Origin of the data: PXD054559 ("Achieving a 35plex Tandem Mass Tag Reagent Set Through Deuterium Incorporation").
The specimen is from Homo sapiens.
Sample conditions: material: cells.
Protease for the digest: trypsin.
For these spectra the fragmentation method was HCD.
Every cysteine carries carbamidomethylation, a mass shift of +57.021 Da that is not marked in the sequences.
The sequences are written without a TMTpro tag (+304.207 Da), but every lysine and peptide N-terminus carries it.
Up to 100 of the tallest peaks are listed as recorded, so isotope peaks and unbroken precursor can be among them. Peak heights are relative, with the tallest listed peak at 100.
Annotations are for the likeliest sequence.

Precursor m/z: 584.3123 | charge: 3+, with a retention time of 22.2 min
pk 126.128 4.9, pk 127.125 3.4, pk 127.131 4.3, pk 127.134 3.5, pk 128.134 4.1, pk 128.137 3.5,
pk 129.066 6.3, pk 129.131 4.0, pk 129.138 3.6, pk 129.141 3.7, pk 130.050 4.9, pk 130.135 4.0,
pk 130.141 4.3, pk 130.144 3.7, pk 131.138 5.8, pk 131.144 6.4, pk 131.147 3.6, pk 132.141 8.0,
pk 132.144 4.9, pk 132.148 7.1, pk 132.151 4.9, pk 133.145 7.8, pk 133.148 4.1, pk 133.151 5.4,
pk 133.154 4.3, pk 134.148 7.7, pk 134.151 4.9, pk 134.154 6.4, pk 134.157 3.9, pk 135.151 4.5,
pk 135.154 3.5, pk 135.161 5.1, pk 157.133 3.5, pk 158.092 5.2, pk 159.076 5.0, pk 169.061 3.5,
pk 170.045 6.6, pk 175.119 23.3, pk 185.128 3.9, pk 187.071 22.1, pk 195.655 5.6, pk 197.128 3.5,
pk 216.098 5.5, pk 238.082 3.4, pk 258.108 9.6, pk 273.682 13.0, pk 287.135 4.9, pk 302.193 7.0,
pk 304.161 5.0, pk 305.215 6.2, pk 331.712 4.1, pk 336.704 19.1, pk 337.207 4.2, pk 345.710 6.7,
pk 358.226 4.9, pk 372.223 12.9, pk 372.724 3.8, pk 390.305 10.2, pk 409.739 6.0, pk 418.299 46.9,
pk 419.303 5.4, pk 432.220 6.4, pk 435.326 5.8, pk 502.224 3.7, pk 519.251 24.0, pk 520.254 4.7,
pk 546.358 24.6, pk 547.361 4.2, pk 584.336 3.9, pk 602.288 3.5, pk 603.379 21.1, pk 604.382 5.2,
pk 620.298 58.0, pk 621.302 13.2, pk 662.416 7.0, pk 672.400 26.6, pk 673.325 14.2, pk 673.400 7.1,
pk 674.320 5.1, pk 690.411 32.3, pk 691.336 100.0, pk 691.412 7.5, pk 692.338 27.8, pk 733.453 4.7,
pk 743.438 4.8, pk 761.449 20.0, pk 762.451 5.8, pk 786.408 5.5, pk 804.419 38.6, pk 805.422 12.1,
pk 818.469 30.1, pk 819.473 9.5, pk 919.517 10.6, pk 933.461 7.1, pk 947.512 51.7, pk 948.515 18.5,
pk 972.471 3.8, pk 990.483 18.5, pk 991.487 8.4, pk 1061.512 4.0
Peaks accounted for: y1 175.119; y2 304.161; y3 432.220; y4 519.251; y5 620.298; y6 691.336; y7 804.419; y8 933.461; y9 990.483; y10 1061.512; b1 418.299; b2 546.358; b3 603.379; b4 690.411; b5 761.449; b6 818.469; b7 947.512; y1-NH3 158.092; y2-NH3 287.135; y4-NH3 502.224; y5-H2O 602.288; y6-H2O 673.325; y7-H2O 786.408; y9-H2O 972.471; b4-H2O 672.400; b5-H2O 743.438; a1 390.305; a4 662.416; a5 733.453; a7 919.517; internal AG 129.066; internal IA-CO 157.133; internal SA 159.076; internal GE-H2O 169.061; internal IA 185.128; internal GE 187.071; internal SQ 216.098; internal QE 258.108; intact tag 305.215; reporter ion 126.128; reporter ion 127.125; reporter ion 127.131; reporter ion 127.134; reporter ion 128.134; reporter ion 128.137; reporter ion 129.131; reporter ion 129.138; reporter ion 129.141; reporter ion 130.135; reporter ion 130.141; reporter ion 130.144; reporter ion 131.138; reporter ion 131.144; reporter ion 131.147; reporter ion 132.141; reporter ion 132.144; reporter ion 132.148; reporter ion 132.151; reporter ion 133.145; reporter ion 133.148; reporter ion 133.151; reporter ion 133.154; reporter ion 134.148; reporter ion 134.151; reporter ion 134.154; reporter ion 134.157; reporter ion 135.151; reporter ion 135.154; reporter ion 135.161; b1 iso1 419.303; y4 iso1 520.254; b2 iso1 547.361; b3 iso1 604.382; y5 iso1 621.302; b4-H2O iso1 673.400; b4 iso1 691.412; y6 iso1 692.338; b5 iso1 762.451; y7 iso1 805.422; b6 iso1 819.473; b7 iso1 948.515; y9 iso1 991.487
Best match: IQGSAGEIATSQER
Confidence in the match: 99%
Chemical formula: C66[13C]7H124N20[15N]2O27
Share of listed intensity explained: 89%
Bonds covered: 13 of 13
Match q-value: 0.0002
Protein: NFX1-type zinc finger-containing protein 1 (ZNFX1, Q9P2E3)
Protein positions: 1650-1663
Protein's organism: Homo sapiens
Neutral mass: 1749.915 Da
Residues the ladder does not order: none